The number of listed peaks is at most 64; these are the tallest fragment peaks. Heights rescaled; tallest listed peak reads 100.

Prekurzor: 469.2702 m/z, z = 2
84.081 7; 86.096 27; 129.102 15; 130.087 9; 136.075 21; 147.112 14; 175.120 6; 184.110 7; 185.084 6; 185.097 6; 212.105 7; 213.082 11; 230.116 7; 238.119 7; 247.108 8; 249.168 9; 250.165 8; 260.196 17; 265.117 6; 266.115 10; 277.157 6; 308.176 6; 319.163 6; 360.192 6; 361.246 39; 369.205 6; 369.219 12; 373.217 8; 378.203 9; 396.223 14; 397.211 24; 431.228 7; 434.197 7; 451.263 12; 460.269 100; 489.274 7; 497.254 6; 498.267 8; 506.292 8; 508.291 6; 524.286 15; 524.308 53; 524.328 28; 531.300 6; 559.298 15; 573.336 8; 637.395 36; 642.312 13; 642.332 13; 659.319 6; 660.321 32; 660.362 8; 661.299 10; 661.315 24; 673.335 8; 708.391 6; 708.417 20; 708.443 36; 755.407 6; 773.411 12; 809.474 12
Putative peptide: QTALYTLK, probability 0.99
PTMs: none
Chemical formula: C43H72N10O13
Calculated mass: 936.5280 Da
Error: -2.3 ppm
Backbone bonds with an ion: 7 of 7
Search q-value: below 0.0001
From protein: HEAT repeat-containing protein 1 (HEATR1, Q9H583)
Taxon: Homo sapiens
Measured neutral mass: 936.526 Da
Interpreted peaks:
- y1, 147.11
- y2, 260.20
- y3, 361.25
- y4, 524.31
- y5, 637.40
- y6, 708.42
- y7, 809.47
- b2, 230.12
- y1-18, 129.10
- y1-17, 130.09
- y4-18, 506.29
- b2-18, 212.11
- b4-18, 396.22
- b4-17, 397.21
- b5-18, 559.30
- b6-17, 661.32
- b7-18, 773.41
- precursor-18^2+, 460.27
- YT-18 internal, 247.11
- YT internal, 265.12
- LY internal, 277.16
- LYT-18 internal, 360.19
- LYT internal, 378.20
- immonium K-17, 84.08
- immonium L/I, 86.10
- immonium Y, 136.08

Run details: Sample origin: Homo sapiens. Sample details: material: induced pluripotent stem cells; strain: 32R1-P32. Enzyme: trypsin. The data come from TripleTOF 5600.